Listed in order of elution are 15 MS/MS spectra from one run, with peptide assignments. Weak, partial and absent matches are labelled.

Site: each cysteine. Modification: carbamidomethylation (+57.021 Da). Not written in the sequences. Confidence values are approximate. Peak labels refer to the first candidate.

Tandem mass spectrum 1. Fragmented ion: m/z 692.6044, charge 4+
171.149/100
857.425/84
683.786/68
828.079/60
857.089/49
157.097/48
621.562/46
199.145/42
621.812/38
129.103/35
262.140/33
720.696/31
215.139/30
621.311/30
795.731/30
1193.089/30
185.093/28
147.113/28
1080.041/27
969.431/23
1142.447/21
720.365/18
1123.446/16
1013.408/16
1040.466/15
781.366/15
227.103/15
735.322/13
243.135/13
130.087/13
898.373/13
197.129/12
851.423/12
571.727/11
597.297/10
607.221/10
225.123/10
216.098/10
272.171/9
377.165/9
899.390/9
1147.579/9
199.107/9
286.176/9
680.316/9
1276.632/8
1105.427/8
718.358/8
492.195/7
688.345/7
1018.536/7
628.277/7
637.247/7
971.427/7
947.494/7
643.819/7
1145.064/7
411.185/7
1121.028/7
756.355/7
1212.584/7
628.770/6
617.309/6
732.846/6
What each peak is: 147.113 y1; 718.358 y6; 947.494 y8; 1018.536 y9; 1147.579 y10; 1276.632 y11; 1080.041 y19(2+); 720.365 y19(3+); 1193.089 y21(2+); 795.731 y21(3+); 828.079 y22(3+); 621.311 y22(4+); 857.089 y23(3+); 199.145 b2; 286.176 b3; 129.103 y1-H2O; 130.087 y1-NH3; 171.149 a2; 688.345 precursor-NH3(4+); 411.185 internal SPPE; 621.562 y22(4+) isotope; 621.812 y22(4+) 2nd isotope; 720.696 y19(3+) isotope; 857.425 y23(3+) isotope
Ranking:
#1 VVSPPEPEKEEAAKEEATKEEEAIK 0.90
Modified residues: none
Calculated mass: 2766.3811 Da
Source protein: Cell cycle and apoptosis regulator protein 2 (CCAR2, Q8N163)
Protein positions: 567-591
Measured neutral mass: 2766.388 Da

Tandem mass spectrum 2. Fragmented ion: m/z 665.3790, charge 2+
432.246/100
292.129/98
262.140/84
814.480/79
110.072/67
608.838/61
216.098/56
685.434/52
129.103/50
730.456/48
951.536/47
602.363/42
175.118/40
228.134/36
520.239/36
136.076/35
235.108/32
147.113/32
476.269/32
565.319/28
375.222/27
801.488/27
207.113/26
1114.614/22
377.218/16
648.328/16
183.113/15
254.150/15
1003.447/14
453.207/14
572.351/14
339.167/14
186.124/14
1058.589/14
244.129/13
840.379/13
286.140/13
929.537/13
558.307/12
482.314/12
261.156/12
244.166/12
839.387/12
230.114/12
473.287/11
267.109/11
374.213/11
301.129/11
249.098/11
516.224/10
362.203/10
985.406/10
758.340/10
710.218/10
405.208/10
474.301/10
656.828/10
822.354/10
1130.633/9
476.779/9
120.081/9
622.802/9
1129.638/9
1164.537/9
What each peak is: 175.118 y1; 474.301 y4; 602.363 y5; 730.456 y6; 801.488 y7; 929.537 y8; 1058.589 y9; 1129.638 y10; 565.319 y10(2+); 608.838 y11(2+); 183.113 b2-H2O; 254.150 b3-H2O; 951.536 b9-H2O; 476.269 b9-H2O(2+); 244.166 a3; 1130.633 y10 isotope
Ranking:
#1 LSAEQAKQLVSR 0.99
Modified residues: none
Calculated mass: 1328.7412 Da
Source protein: Cell cycle and apoptosis regulator protein 2 (CCAR2, Q8N163)
Protein positions: 736-747
Measured neutral mass: 1328.743 Da
Likely also present: SQYHELVVQAR (2+, m/z 665.35): 216.098 b2; 374.213 y3; 572.351 y5; 685.434 y6; 758.340 b6; 814.480 y7

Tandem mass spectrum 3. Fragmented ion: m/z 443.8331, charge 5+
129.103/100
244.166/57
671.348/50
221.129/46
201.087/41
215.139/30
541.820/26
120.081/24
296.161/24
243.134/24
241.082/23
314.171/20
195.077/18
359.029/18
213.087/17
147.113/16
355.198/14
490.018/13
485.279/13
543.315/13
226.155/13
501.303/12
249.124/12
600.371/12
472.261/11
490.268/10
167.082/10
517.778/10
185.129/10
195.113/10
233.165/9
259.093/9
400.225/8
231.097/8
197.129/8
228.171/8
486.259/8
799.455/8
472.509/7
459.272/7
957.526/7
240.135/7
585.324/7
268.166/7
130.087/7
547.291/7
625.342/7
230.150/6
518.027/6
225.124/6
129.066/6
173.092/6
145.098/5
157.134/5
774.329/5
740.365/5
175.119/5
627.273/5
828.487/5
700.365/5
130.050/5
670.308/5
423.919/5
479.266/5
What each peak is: 147.113 y1; 244.166 y2; 501.303 y4; 600.371 y5; 828.487 y7; 957.526 y8; 479.266 y8(2+); 543.315 y9(2+); 423.919 y11(3+); 259.093 b2; 129.103 y1-H2O; 130.087 y1-NH3; 226.155 y2-H2O; 355.198 y3-H2O; 241.082 b2-H2O; 670.308 b6-H2O; 231.097 a2; 296.161 internal EAI-H2O; 314.171 internal EAI; 486.259 internal KEEV
Ranking:
#1 EEATKEEEAIKEEVVKEPK 0.99
Modified residues: none
Calculated mass: 2214.1267 Da
Source protein: Cell cycle and apoptosis regulator protein 2 (CCAR2, Q8N163)
Protein positions: 581-599
Measured neutral mass: 2214.129 Da

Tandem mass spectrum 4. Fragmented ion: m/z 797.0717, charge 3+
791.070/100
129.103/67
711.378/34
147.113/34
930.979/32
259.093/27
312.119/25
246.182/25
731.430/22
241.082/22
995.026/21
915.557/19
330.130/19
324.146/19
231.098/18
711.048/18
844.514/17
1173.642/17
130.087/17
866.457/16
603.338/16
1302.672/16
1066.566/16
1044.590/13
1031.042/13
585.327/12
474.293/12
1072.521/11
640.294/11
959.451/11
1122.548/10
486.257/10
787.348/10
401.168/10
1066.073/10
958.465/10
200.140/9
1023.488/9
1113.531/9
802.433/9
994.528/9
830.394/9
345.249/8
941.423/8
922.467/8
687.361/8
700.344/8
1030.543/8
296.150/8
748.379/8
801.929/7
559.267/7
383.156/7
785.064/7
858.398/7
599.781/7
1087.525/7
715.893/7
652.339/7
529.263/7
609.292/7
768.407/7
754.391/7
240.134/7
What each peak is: 147.113 y1; 246.182 y2; 345.249 y3; 474.293 y4; 603.338 y5; 731.430 y6; 844.514 y7; 915.557 y8; 1044.590 y9; 1173.642 y10; 1302.672 y11; 715.893 y12(2+); 801.929 y14(2+); 866.457 y15(2+); 930.979 y16(2+); 995.026 y17(2+); 1030.543 y18(2+); 687.361 y18(3+); 1066.073 y19(2+); 711.048 y19(3+); 259.093 b2; 330.130 b3; 401.168 b4; 529.263 b5; 787.348 b7; 858.398 b8; 1087.525 b10; 958.465 b17(2+); 1072.521 b19(2+); 129.103 y1-H2O; 130.087 y1-NH3; 585.327 y5-H2O; 922.467 y16-NH3(2+); 241.082 b2-H2O; 312.119 b3-H2O; 383.156 b4-H2O; 640.294 b6-H2O; 941.423 b9-H2O; 599.781 b11-H2O(2+); 1113.531 b20-NH3(2+); 231.098 a2; 830.394 a8; 791.070 precursor-H2O(3+); 200.140 internal AK; 486.257 internal KEEV; 711.378 y19(3+) isotope; 802.433 y14(2+) isotope; 1031.042 y18(2+) isotope; 1066.566 y19(2+) isotope
Ranking:
#1 EEAAKEEATKEEEAIKEEVVK 0.99
Modified residues: none
Calculated mass: 2388.1908 Da
Source protein: Cell cycle and apoptosis regulator protein 2 (CCAR2, Q8N163)
Protein positions: 576-596
Measured neutral mass: 2388.193 Da

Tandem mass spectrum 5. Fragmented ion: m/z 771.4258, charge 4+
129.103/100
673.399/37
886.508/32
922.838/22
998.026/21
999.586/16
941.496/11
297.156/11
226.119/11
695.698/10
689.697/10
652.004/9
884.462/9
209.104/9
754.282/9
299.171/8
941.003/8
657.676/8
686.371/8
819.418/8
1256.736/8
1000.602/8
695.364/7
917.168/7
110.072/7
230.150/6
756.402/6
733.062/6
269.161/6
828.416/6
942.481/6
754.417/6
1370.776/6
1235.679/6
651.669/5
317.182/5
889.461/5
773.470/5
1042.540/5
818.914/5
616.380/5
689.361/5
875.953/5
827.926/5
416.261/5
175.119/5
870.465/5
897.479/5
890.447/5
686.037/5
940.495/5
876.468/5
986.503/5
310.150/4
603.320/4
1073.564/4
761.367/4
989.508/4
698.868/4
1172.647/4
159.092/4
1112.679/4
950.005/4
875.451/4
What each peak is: 175.119 y1; 416.261 y3; 616.380 y5; 673.399 y6; 886.508 y8; 999.586 y9; 1112.679 y10; 1256.736 y12; 1370.776 y13; 754.417 y14(2+); 1235.679 y23(2+); 922.838 y27(3+); 317.182 b3; 159.092 b3(2+); 603.320 b12(2+); 942.481 b19(2+); 657.676 b20(3+); 1042.540 b21(2+); 695.364 b21(3+); 733.062 b22(3+); 299.171 b3-H2O; 686.371 b14-H2O(2+); 226.119 internal PGA; 297.156 internal PGAA; 110.072 H immonium; 695.698 b21(3+) isotope
Ranking:
#1 STKPGAAPTEHKALVSHNGSLINVGSLLQR 0.90
Modified residues: none
Calculated mass: 3081.6683 Da
Source protein: Cell cycle and apoptosis regulator protein 2 (CCAR2, Q8N163)
Protein positions: 789-818
Measured neutral mass: 3081.674 Da

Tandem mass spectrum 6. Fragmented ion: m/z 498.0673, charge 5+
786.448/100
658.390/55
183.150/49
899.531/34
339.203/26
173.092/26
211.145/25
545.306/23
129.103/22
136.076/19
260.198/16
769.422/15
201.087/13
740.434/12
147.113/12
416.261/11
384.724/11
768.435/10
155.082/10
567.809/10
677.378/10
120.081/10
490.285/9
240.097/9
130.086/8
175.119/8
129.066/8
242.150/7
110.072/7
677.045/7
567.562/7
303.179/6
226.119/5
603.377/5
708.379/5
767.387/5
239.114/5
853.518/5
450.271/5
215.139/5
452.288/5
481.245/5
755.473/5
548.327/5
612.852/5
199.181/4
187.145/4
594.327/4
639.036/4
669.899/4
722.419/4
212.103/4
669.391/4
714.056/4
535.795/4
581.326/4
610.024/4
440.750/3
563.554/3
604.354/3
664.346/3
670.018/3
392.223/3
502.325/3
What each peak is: 147.113 y1; 260.198 y2; 502.325 y4; 603.377 y5; 740.434 y6; 853.518 y7; 548.327 y9(2+); 612.852 y10(2+); 669.391 y11(2+); 677.045 y17(3+); 201.087 b2; 129.103 y1-H2O; 130.086 y1-NH3; 722.419 y6-H2O; 173.092 a2; 481.245 internal HTLE; 110.072 H immonium; 136.076 Y immonium; 669.899 y11(2+) isotope; 677.378 y17(3+) isotope
Ranking:
#1 AEQQDSGRLYLENKIHTLELK isolated at M+1 0.85
Modified residues: none
Calculated mass: 2484.2973 Da
Source protein: Cell cycle and apoptosis regulator protein 2 (CCAR2, Q8N163)
Protein positions: 819-839
Measured neutral mass: 2485.300 Da (M+1 peak)
Likely also present: PLQLEIQR (2+, m/z 498.80): 175.119 y1; 211.145 b2; 303.179 y2; 339.203 b3; 416.261 y3; 452.288 b4; 545.306 y4; 581.326 b5; 658.390 y5; 786.448 y6; 899.531 y7

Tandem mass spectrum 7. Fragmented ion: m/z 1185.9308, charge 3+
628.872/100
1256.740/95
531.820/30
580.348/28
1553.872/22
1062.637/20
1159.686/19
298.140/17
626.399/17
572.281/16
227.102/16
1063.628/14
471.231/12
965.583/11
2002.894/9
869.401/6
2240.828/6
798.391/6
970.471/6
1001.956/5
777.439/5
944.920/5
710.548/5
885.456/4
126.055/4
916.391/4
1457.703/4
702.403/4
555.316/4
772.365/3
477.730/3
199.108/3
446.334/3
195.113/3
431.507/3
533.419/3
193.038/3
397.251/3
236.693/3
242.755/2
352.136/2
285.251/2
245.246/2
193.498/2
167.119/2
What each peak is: 626.399 y6; 965.583 y9; 1062.637 y10; 531.820 y10(2+); 1159.686 y11; 580.348 y11(2+); 1256.740 y12; 628.872 y12(2+); 1553.872 y15; 777.439 y15(2+); 471.231 b4; 572.281 b5; 970.471 b9; 944.920 b17(2+); 167.119 internal PP-CO; 195.113 internal PP; 199.108 internal TP; 227.102 internal PE; 298.140 internal PEA
Ranking:
#1 RNAETPEATTQQETDTDLPEAPPPPLEPAVIAR isolated at M+1 0.85
Modified residues: none
Calculated mass: 3553.7536 Da
Source protein: Cell cycle and apoptosis regulator protein 2 (CCAR2, Q8N163)
Protein positions: 480-512
Measured neutral mass: 3554.771 Da (M+1 peak)

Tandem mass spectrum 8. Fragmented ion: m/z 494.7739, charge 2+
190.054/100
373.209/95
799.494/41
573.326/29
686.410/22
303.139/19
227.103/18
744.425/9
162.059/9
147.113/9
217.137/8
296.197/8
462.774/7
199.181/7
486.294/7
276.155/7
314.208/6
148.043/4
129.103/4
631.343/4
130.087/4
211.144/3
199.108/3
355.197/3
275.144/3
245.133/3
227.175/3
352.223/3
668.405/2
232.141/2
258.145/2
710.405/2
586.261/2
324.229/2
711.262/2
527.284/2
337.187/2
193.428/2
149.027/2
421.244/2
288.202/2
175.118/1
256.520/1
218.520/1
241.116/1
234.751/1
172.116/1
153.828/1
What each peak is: 147.113 y1; 276.155 y2; 373.209 y3; 486.294 y4; 573.326 y5; 686.410 y6; 799.494 y7; 190.054 b1; 303.139 b2; 129.103 y1-H2O; 130.087 y1-NH3; 258.145 y2-H2O; 355.197 y3-H2O; 668.405 y6-H2O; 352.223 b3-CH4SO; 162.059 a1; 275.144 a2; 462.774 precursor-CH4SO(2+); 199.108 internal PE-CO; 199.181 internal LL-CO; 211.144 internal LP; 227.103 internal PE; 227.175 internal LL; 296.197 internal LLS-H2O; 314.208 internal LLS
Ranking:
#1 [Acetyl]-M[Oxidation]LLSLPEK 0.99
Modified residues: acetylation on the N-terminus and oxidation on M1
Calculated mass: 987.5311 Da
Source protein: Cell cycle and apoptosis regulator protein 2 (CCAR2, Q8N163)
Protein positions: 559-566
Measured neutral mass: 987.533 Da

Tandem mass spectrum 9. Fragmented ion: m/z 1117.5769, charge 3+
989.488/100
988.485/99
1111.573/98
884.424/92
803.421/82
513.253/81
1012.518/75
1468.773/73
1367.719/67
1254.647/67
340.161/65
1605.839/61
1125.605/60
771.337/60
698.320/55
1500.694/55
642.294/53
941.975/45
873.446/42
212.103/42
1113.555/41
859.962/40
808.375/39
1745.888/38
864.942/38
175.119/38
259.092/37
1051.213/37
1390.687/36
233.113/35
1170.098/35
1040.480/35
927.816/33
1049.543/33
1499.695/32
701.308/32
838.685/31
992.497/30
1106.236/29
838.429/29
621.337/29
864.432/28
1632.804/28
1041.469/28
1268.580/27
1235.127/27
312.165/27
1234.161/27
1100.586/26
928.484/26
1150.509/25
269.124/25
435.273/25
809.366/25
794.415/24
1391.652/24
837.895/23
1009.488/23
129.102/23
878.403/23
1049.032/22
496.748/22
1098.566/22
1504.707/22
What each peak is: 175.119 y1; 513.253 y4; 642.294 y5; 771.337 y6; 884.424 y7; 1012.518 y8; 1125.605 y9; 1254.647 y10; 1367.719 y11; 1468.773 y12; 1605.839 y13; 803.421 y13(2+); 859.962 y14(2+); 1504.707 b13; 1632.804 b14; 1745.888 b15; 873.446 b15(2+); 941.975 b16(2+); 992.497 b17(2+); 1049.032 b18(2+); 1113.555 b19(2+); 1170.098 b20(2+); 1234.161 b21(2+); 794.415 y13-H2O(2+); 864.432 b15-H2O(2+); 864.942 b15-NH3(2+); 1111.573 precursor-H2O(3+); 259.092 internal EE; 1049.543 b18(2+) isotope
Ranking:
#1 AEQQDSGRLYLENKIHTLELKLEESHNR 0.98
Modified residues: none
Calculated mass: 3349.7015 Da
Source protein: Cell cycle and apoptosis regulator protein 2 (CCAR2, Q8N163)
Protein positions: 819-846
Measured neutral mass: 3349.709 Da

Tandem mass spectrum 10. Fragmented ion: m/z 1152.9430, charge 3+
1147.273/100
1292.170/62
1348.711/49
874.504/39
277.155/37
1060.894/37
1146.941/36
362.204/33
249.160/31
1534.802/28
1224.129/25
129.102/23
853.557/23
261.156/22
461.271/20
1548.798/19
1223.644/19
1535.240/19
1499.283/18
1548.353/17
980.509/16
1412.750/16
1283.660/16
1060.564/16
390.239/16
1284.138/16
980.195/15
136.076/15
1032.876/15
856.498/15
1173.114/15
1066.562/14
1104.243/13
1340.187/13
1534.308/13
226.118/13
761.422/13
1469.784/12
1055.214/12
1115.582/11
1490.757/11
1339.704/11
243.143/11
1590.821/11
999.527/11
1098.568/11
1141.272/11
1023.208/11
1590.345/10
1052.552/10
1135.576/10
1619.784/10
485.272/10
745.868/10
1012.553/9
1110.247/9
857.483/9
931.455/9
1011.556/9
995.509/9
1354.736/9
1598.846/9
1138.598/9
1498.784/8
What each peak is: 261.156 y2; 362.204 y3; 461.271 y4; 1490.757 y13; 745.868 y13(2+); 1619.784 y14; 931.455 y16(2+); 995.509 y17(2+); 1173.114 y20(2+); 1223.644 y21(2+); 1292.170 y22(2+); 1348.711 y23(2+); 1412.750 y24(2+); 1469.784 y25(2+); 1534.308 y26(2+); 1023.208 y26(3+); 1590.821 y27(2+); 1060.894 y27(3+); 277.155 b2; 390.239 b3; 761.422 b6; 874.504 b7; 1011.556 b8; 1354.736 b11; 1498.784 b25(2+); 1598.846 b27(2+); 129.102 y1-H2O; 1135.576 y10-NH3; 1283.660 y22-NH3(2+); 1340.187 y23-NH3(2+); 856.498 b7-H2O; 857.483 b7-NH3; 1339.704 b22-NH3(2+); 1590.345 b27-NH3(2+); 249.160 a2; 1146.941 precursor-H2O(3+); 1147.273 precursor-NH3(3+); 485.272 internal LENK; 136.076 Y immonium; 1012.553 b8 isotope; 1499.283 b25(2+) isotope; 1534.802 y26(2+) isotope
Ranking:
#1 LYLENKIHTLELKLEESHNRFSATEVTNK 0.99
Modified residues: none
Calculated mass: 3455.8049 Da
Source protein: Cell cycle and apoptosis regulator protein 2 (CCAR2, Q8N163)
Protein positions: 827-855
Measured neutral mass: 3455.807 Da

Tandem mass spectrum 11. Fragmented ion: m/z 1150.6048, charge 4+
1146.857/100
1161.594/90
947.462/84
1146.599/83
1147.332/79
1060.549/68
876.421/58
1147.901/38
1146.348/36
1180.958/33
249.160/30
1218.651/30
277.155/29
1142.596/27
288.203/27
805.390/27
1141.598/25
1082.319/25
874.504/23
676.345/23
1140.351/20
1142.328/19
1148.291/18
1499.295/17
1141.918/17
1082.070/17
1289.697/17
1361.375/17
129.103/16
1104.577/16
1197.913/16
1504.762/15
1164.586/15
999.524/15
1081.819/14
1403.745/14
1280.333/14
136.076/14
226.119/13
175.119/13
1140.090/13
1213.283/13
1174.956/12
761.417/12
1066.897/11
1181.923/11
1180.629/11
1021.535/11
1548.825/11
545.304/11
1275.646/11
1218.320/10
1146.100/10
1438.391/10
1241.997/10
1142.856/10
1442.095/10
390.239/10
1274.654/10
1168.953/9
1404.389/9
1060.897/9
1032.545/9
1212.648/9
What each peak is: 175.119 y1; 288.203 y2; 545.304 y4; 676.345 y5; 805.390 y6; 876.421 y7; 947.462 y8; 1060.549 y9; 1161.594 y10; 1289.697 y11; 1403.745 y12; 1280.333 y33(3+); 277.155 b2; 390.239 b3; 761.417 b6; 874.504 b7; 999.524 b25(3+); 1032.545 b26(3+); 1180.629 b30(3+); 1218.320 b31(3+); 1241.997 b32(3+); 249.160 a2; 1146.100 precursor-H2O(4+); 1146.348 precursor-NH3(4+); 136.076 Y immonium; 1146.599 precursor-NH3(4+) isotope; 1146.857 precursor-NH3(4+) 2nd isotope; 1180.958 b30(3+) isotope; 1218.651 b31(3+) isotope
Ranking:
#1 LYLENKIHTLELKLEESHNRFSATEVTNKTLAAEMQELR 0.90
Modified residues: none
Calculated mass: 4598.3803 Da
Source protein: Cell cycle and apoptosis regulator protein 2 (CCAR2, Q8N163)
Protein positions: 827-865
Measured neutral mass: 4598.390 Da

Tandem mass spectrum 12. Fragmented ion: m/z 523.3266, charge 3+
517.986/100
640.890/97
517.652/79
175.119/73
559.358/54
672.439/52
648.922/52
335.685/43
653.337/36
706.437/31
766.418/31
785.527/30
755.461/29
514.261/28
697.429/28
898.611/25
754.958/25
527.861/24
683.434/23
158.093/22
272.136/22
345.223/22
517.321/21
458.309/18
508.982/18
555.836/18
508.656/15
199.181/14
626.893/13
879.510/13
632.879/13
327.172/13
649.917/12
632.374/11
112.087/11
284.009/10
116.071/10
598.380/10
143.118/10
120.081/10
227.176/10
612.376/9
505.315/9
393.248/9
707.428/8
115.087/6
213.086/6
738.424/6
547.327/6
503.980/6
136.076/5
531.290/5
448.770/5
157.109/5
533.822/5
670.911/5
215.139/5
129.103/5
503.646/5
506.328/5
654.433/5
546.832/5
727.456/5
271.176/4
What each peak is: 175.119 y1; 345.223 y3; 458.309 y4; 559.358 y5; 672.439 y6; 785.527 y7; 898.611 y8; 527.861 y9(2+); 648.922 y11(2+); 706.437 y12(2+); 272.136 b2; 514.261 b4; 335.685 b5(2+); 448.770 b7(2+); 505.315 b8(2+); 555.836 b9(2+); 612.376 b10(2+); 640.890 b11(2+); 697.429 b12(2+); 157.109 y1-H2O; 158.093 y1-NH3; 271.176 y2-NH3; 654.433 y6-H2O; 653.337 b5-NH3; 327.172 b5-NH3(2+); 766.418 b6-NH3; 879.510 b7-NH3; 546.832 b9-H2O(2+); 547.327 b9-NH3(2+); 632.374 b11-NH3(2+); 517.321 precursor-H2O(3+); 517.652 precursor-NH3(3+); 199.181 internal IL-CO; 215.139 internal LT; 227.176 internal IL; 112.087 R-NH3 immonium; 517.986 precursor-NH3(3+) isotope; 632.879 b11-NH3(2+) isotope
Ranking:
#1 RDLERILLTLGIR 0.99
Modified residues: none
Calculated mass: 1566.9570 Da
Source protein: Cell cycle and apoptosis regulator protein 2 (CCAR2, Q8N163)
Protein positions: 723-735
Measured neutral mass: 1566.958 Da

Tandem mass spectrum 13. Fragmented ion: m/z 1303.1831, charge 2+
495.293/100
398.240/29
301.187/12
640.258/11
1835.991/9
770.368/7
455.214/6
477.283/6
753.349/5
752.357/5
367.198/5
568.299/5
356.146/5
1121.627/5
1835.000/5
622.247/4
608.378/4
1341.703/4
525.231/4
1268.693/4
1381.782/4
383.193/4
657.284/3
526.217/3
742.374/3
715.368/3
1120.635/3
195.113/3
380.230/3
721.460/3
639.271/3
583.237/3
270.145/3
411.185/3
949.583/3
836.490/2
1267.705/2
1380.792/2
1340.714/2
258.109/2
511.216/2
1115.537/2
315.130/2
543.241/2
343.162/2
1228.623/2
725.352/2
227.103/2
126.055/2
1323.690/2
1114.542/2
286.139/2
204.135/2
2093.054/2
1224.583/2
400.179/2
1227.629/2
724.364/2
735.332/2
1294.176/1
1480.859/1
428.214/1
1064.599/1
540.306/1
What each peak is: 204.135 y2; 301.187 y3; 398.240 y4; 495.293 y5; 608.378 y6; 721.460 y7; 836.490 y8; 949.583 y9; 1064.599 y10; 1121.627 y11; 1268.693 y12; 1381.782 y13; 1480.859 y14; 1835.991 y17; 258.109 b2; 315.130 b3; 428.214 b4; 543.241 b5; 657.284 b7; 770.368 b8; 1224.583 b12; 380.230 y4-H2O; 411.185 b4-NH3; 525.231 b5-H2O; 526.217 b5-NH3; 583.237 b6-NH3; 639.271 b7-H2O; 640.258 b7-NH3; 752.357 b8-H2O; 753.349 b8-NH3; 2093.054 b20-H2O; 742.374 a8; 1294.176 precursor-H2O(2+); 195.113 internal PP; 227.103 internal PE; 286.139 internal GLD; 343.162 internal GLDG; 356.146 internal PEE; 455.214 internal PEEV; 568.299 internal PEEVL; 715.368 internal PEEVLF
Ranking:
#1 QEGLDGGLPEEVLFGN[Deamidated]LDLLPPPGK 0.60
#2 QEGLDGGLPEEVLFGNLDLLPPPGK isolated at M+1 0.30
Source protein: Cell cycle and apoptosis regulator protein 2 (CCAR2, Q8N163)
Protein positions: 764-788
Measured neutral mass: 2604.352 Da

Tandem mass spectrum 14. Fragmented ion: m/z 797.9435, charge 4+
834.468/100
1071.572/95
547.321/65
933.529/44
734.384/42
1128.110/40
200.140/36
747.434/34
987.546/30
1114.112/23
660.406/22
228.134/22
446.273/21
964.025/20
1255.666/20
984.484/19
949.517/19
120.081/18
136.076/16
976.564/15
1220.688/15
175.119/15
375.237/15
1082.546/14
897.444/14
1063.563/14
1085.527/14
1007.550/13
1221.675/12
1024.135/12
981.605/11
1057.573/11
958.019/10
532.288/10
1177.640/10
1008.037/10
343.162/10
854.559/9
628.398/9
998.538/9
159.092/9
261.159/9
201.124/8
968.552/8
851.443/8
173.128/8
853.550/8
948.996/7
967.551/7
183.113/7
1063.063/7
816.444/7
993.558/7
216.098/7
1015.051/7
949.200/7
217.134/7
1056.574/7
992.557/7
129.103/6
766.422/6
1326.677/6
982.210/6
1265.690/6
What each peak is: 175.119 y1; 375.237 y3; 446.273 y4; 547.321 y5; 660.406 y6; 747.434 y7; 834.468 y8; 933.529 y9; 949.200 y25(3+); 987.546 y26(3+); 228.134 b2; 343.162 b3; 964.025 b16(2+); 1007.550 b17(2+); 1071.572 b18(2+); 1128.110 b19(2+); 1177.640 b20(2+); 1085.527 b9-NH3; 998.538 b17-H2O(2+); 1063.063 b18-NH3(2+); 1255.666 b22-H2O(2+); 200.140 a2; 173.128 internal IS-CO; 183.113 internal IS-H2O; 201.124 internal IS; 216.098 internal TN; 136.076 Y immonium; 1063.563 b18-NH3(2+) isotope
Ranking:
#1 NLDIERPTYTNLNRLISQIVSSITASLR isolated at M+1 0.90
Modified residues: none
Calculated mass: 3186.7361 Da
Measured neutral mass: 3187.745 Da (M+1 peak)

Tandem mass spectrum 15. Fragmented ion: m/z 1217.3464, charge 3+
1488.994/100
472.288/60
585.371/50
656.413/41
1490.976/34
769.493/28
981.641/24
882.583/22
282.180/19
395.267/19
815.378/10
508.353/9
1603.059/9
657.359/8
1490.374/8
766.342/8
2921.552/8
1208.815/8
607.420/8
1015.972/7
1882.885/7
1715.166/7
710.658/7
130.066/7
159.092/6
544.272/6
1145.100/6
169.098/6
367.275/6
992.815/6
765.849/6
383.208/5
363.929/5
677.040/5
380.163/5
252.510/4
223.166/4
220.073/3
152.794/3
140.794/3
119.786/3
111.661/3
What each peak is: 472.288 y4; 585.371 y5; 656.413 y6; 769.493 y7; 882.583 y8; 981.641 y9; 1488.994 y14; 1715.166 y16; 544.272 b5; 657.359 b6; 169.098 internal PA; 282.180 internal LPA; 395.267 internal ILPA; 508.353 internal PAIIL; 607.420 internal PAIILV; 159.092 W immonium
Ranking:
#1 LTNTNISDAQ[Deamidated]EMETVWTILPAIILVLIALPSLR 0.50
#2 LTNTNISDAQEMETVWTILPAIILVLIALPSLR isolated at M+1 0.40
Source protein: Cytochrome c oxidase subunit 2 (MT-CO2, P00403)
Protein positions: 50-82
Measured neutral mass: 3649.017 Da

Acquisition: Sample species: Homo sapiens. The peptides result from digestion with trypsin. The method of fragmentation was HCD.